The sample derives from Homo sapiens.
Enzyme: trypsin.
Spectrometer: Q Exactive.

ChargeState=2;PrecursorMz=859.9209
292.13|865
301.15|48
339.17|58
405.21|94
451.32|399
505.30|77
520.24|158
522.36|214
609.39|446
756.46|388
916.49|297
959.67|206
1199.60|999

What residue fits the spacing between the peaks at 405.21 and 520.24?
Measured gap 115.03 versus residue mass 115.03: a match to aspartate (D).

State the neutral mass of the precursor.
The expression (m/z − 1.00728) × 2 evaluates to 1717.827 Da.

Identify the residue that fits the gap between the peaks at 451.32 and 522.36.
With a residue mass of 71.04, alanine (A) matches the gap of 71.04.

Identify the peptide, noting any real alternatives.
YQIDPDAC[Carbamidomethyl]FSAK[TMTpro] 0.99

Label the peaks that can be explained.
292.13,b2
405.21,b3
451.32,y1
520.24,b4
522.36,y2
609.39,y3
756.46,y4
916.49,y5
1199.60,y8

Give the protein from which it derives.
Non-selective voltage-gated ion channel VDAC1 (VDAC1, P21796), residues 225 to 236.